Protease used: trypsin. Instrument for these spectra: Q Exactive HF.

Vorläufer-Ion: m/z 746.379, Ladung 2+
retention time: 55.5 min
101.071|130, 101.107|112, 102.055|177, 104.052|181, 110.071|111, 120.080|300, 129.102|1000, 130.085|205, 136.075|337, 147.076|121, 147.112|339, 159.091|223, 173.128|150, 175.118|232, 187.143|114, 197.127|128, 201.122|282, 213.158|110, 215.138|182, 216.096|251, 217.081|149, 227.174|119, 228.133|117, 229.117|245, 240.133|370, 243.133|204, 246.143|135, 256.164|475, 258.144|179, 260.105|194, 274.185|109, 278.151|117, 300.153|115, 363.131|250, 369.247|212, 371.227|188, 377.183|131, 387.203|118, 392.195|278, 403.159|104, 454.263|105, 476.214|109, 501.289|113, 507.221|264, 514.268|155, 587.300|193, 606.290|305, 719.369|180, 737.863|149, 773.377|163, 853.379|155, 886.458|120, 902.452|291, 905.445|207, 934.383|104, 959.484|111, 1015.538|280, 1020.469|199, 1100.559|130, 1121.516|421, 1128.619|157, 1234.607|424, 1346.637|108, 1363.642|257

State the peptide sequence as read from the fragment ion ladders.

The neutral mass calculated from the precursor m/z 746.379 and charge 2+ is 1490.743 Da.

The y-ion series, read from the C-terminus, with a start of 19.018 (water plus a proton):
y1 147.112: +128.094 = K
y2 278.151: +131.039 = M
y3 392.195: +114.044 = N
y4 507.221: +115.026 = D
y5 606.290: +99.069 = V
y6 719.369: +113.079 = L/I
y7 905.445: +186.076 = W
y8 1020.469: +115.024 = D
y9 1121.516: +101.047 = T
y10 1234.607: +113.091 = L/I
y11 1363.642: +129.035 = E
Step from the last y ion to MH+: 128.11 = K

From the N-terminus, the b series, with one proton (1.007) as its origin:
b2 258.144: +257.137 = tentatively E + K, or R + T, order unknown
b3 371.227: +113.083 = L/I
b5 587.300: +216.073 = tentatively D + T, or E + S, order unknown
b6 773.377: +186.077 = W
b7 886.458: +113.081 = L/I
b9 1100.559: +214.101 = tentatively D + V, order unknown
Delta mass, final b ion to full peptide (MH+ minus water): 373.18 = a gap of unknown composition

KELTDWIVDNMK is the matched peptide, and its calculated mass is 1490.744 Da. Telling L from I takes more than these masses.

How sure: firm, 99%
What each peak is:
| m/z | ion |
|---|---|
| 101.107 | a1 |
| 102.055 | immonium E |
| 104.052 | immonium M |
| 129.102 | y1-H2O |
| 130.085 | y1-NH3 |
| 147.112 | y1 |
| 159.091 | immonium W |
| 187.143 | int LT-CO |
| 197.127 | int LT-H2O |
| 213.158 | int IV |
| 215.138 | int LT |
| 217.081 | int TD |
| 240.133 | b2-H2O |
| 243.133 | int EL |
| 258.144 | b2 |
| 278.151 | y2 |
| 371.227 | b3 |
| 392.195 | y3 |
| 403.159 | int TDW |
| 454.263 | b4-H2O |
| 507.221 | y4 |
| 587.300 | b5 |
| 606.290 | y5 |
| 719.369 | y6 |
| 737.863 | p-NH3²⁺ |
| 773.377 | b6 |
| 886.458 | b7 |
| 905.445 | y7 |
| 1020.469 | y8 |
| 1100.559 | b9 |
| 1121.516 | y9 |
| 1234.607 | y10 |
| 1346.637 | y11-NH3 |
| 1363.642 | y11 |